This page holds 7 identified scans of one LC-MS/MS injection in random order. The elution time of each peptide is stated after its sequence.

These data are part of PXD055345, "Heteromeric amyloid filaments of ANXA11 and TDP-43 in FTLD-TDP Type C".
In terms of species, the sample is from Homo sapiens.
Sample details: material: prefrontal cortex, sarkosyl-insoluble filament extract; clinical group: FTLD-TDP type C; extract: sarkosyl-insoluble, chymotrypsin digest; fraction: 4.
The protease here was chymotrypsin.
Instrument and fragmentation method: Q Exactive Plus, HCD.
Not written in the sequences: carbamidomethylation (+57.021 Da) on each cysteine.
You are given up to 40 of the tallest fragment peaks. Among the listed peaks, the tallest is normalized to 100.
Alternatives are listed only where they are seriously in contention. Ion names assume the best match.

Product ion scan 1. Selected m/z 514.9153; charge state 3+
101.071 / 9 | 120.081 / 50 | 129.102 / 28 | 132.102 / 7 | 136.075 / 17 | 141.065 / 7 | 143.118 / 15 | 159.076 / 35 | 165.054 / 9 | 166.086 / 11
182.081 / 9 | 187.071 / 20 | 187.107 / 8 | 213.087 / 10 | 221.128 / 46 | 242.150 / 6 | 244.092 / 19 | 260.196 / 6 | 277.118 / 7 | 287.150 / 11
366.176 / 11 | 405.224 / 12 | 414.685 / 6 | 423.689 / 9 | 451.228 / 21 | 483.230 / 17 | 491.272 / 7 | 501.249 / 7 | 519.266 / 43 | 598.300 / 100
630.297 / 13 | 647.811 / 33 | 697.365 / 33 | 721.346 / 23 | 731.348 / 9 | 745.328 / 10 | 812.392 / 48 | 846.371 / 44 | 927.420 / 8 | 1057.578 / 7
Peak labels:
* 166.086 = y1+ +F
* 451.228 = y3+ +RE
* 598.300 = y4+ +F
* 697.365 = y5+ +V
* 812.392 = y6+ +D
* 927.420 = y7+ +D
* 647.811 = y10++ +RNP
* 721.346 = y11++ +F
* 405.224 = b3+ +TFR
* 519.266 = b4+ +N
* 731.348 = b6+ +PD
* 366.176 = b6++
* 846.371 = b7+ +D
* 423.689 = b7++
* 277.118 = y2-H2O+
* 414.685 = b7-H2O++
* 221.128 = a2+
* 491.272 = a4+
* 213.087 = int(PD)
* 483.230 = int(RNPD)
* 120.081 = imm F
Likeliest peptide: TFRNPDDVFREF
Reliability: 99%
Elution time: 89.5 minutes

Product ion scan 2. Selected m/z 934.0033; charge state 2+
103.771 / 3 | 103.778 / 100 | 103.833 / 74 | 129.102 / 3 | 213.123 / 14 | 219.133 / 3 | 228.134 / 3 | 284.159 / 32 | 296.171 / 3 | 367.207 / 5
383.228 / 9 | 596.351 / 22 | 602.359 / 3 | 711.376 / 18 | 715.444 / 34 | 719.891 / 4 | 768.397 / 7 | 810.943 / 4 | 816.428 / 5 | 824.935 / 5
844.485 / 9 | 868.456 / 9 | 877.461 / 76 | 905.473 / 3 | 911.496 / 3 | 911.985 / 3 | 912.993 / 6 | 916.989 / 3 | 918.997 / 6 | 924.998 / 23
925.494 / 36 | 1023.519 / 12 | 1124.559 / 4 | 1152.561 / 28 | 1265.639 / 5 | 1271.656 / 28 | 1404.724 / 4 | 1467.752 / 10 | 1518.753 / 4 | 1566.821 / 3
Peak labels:
* 219.133 = y2+ +SL
* 602.359 = y5+ +RNL
* 715.444 = y6+ +L
* 844.485 = y7+ +E
* 1271.656 = y11+
* 213.123 = b2+ +(ac)-AV
* 284.159 = b3+ +A
* 383.228 = b4+ +V
* 596.351 = b6+ +GR
* 1023.519 = b10+
* 1152.561 = b11+ +E
* 1265.639 = b12+ +L
* 711.376 = b13++ +R
* 768.397 = b14++ +N
* 824.935 = b15++ +L
* 868.456 = b16++ +S
* 1467.752 = y13-NH3+
* 1566.821 = y14-NH3+
* 1404.724 = b13-NH3+
* 1518.753 = b14-NH3+
* 816.428 = b15-NH3++
* 1124.559 = a11+
* 924.998 = prec-H2O++
* 925.494 = prec-NH3++
* 228.134 = int(NL)
Likeliest peptide: (ac)-AVAVGRPSNEELRNLSL
Reliability: 99%
Elution time: 90.8 minutes

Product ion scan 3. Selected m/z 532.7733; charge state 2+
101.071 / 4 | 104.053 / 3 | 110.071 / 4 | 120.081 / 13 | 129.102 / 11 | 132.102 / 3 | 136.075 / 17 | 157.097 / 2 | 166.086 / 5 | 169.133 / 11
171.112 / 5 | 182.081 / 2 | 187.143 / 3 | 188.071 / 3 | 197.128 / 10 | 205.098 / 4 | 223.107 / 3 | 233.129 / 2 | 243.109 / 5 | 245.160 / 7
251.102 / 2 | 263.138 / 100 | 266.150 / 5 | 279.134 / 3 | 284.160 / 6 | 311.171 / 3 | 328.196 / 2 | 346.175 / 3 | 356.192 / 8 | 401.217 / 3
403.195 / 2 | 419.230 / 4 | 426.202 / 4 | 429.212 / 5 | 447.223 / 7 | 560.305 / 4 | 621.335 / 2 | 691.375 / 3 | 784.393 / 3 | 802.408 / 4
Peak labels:
* 166.086 = y1+ +F
* 263.138 = y2+ +P
* 426.202 = y3+ +Y
* 171.112 = b2+ +IG
* 356.192 = b4+ +GQ
* 802.408 = b8+
* 621.335 = b7-H2O+
* 784.393 = b8-H2O+
* 328.196 = a4+
* 169.133 = int(PV-CO)
* 197.128 = int(PV)
* 223.107 = int(SY-CO)
* 243.109 = int(GGQ)
* 251.102 = int(SY)
* 266.150 = int(PVS-H2O)
* 284.160 = int(PVS)
* 447.223 = int(PVSY)
* 101.071 = imm Q
* 120.081 = imm F
* 136.075 = imm Y
Likeliest peptide: IGGQPVSYPF
Reliability: 99%
Elution time: 88.2 minutes

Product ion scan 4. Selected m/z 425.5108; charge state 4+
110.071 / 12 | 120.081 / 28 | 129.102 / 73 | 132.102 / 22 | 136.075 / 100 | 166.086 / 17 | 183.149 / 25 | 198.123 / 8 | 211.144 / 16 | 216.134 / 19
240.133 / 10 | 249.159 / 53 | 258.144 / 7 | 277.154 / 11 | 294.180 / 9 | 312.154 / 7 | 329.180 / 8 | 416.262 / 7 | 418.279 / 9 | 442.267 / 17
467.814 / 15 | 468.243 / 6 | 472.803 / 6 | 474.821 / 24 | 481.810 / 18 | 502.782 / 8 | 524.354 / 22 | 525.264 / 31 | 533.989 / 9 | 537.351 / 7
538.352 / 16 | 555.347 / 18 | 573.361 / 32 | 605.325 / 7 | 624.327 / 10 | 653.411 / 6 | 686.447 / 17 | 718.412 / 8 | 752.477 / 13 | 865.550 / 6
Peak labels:
* 166.086 = y1+ +F
* 294.180 = y2+ +K
* 468.243 = y4+ +SS
* 525.264 = y5+ +G
* 624.327 = y6+ +V
* 533.989 = y15+++
* 537.351 = b5+
* 752.477 = b7+ +SK
* 481.810 = b9++ +PI
* 538.352 = b10++ +I
* 277.154 = y2-NH3+
* 416.262 = b8-H2O++
* 472.803 = b9-H2O++
* 653.411 = int(PRIASK)
* 120.081 = imm F
Likeliest peptide: VPRIASKPIIVGSSKF
Reliability: 99%
Elution time: 65.6 minutes

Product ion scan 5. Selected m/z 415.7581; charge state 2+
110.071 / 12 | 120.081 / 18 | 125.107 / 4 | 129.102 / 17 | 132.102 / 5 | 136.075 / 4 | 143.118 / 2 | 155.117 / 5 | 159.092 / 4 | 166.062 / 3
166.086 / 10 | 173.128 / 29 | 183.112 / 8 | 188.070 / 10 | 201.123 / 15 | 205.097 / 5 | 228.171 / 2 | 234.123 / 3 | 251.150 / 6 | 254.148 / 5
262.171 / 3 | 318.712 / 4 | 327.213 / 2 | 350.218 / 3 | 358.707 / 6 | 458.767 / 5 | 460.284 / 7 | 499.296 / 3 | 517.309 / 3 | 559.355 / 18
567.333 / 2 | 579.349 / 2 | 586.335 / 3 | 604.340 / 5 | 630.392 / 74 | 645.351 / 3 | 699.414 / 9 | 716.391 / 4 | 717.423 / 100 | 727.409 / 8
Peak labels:
* 132.102 = y1+ +L
* 460.284 = y4+ +RAT
* 559.355 = y5+ +V
* 630.392 = y6+ +A
* 717.423 = y7+ +S
* 201.123 = b2+ +LS
* 699.414 = b7+
* 183.112 = b2-H2O+
* 254.148 = b3-H2O+
* 173.128 = a2+
* 327.213 = int(AVR)
Likeliest peptide: LSAVRATL
Reliability: 99%
Elution time: 47.9 minutes

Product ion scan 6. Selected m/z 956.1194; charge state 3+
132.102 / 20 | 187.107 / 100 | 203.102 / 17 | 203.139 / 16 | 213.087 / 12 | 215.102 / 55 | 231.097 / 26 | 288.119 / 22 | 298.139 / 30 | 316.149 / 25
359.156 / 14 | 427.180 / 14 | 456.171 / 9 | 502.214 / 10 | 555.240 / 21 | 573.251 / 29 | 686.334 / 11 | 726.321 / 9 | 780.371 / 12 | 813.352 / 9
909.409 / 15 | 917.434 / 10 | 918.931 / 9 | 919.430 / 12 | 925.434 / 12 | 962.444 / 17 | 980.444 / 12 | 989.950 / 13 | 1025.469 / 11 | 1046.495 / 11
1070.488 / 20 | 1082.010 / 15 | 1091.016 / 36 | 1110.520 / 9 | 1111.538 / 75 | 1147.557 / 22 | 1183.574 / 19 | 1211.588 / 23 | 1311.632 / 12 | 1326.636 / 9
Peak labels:
* 132.102 = y1+ +L
* 203.139 = y2+ +A
* 780.371 = y7+
* 917.434 = y8+ +H
* 1111.538 = y10+ +PP
* 918.931 = y16++
* 962.444 = y17++ +S
* 1091.016 = y20++ +GTV
* 1147.557 = y21++ +L
* 1211.588 = y23++ +GA
* 1326.636 = y25++ +TE
* 215.102 = b2+ +DV
* 316.149 = b3+ +T
* 502.214 = b5+ +EG
* 573.251 = b6+ +A
* 686.334 = b7+ +L
* 1082.010 = y20-H2O++
* 298.139 = b3-H2O+
* 427.180 = b4-H2O+
* 555.240 = b6-H2O+
* 187.107 = a2+
* 203.102 = int(TE-CO)
* 213.087 = int(TE-H2O)
* 231.097 = int(TE)
* 288.119 = int(TEG)
* 359.156 = int(TEGA)
* 726.321 = int(PTHNFE)
* 919.430 = y16++ iso1
Likeliest peptide: DVTEGALGTVSPTHNFEPPHYDGIEAL
Reliability: 99%
Elution time: 94.1 minutes

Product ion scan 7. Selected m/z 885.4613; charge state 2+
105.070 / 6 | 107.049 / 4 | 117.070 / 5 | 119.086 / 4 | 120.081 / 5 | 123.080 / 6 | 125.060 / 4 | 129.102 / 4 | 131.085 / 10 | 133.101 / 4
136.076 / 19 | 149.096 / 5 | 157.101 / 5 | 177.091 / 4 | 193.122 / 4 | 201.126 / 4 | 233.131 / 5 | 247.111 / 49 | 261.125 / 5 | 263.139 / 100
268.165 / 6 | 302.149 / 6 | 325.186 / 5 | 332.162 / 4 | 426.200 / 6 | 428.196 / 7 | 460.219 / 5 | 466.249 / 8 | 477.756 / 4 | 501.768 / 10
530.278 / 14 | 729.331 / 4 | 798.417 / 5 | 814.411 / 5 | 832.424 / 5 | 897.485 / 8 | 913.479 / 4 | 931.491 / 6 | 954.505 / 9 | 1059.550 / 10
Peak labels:
* 263.139 = y2+ +PF
* 426.200 = y3+ +Y
* 261.125 = b2+ +M(ox)I
* 332.162 = b3+ +A
* 460.219 = b4+ +Q
* 832.424 = b8+
* 931.491 = b9+ +V
* 1059.550 = b11+ +AG
* 268.165 = b3-CH4SO+
* 814.411 = b8-H2O+
* 913.479 = b9-H2O+
* 233.131 = a2+
* 120.081 = imm F
* 136.076 = imm Y
Likeliest peptide: M(ox)IAQTVTAVAGVVSYPF
Reliability: 99%
Elution time: 97.7 minutes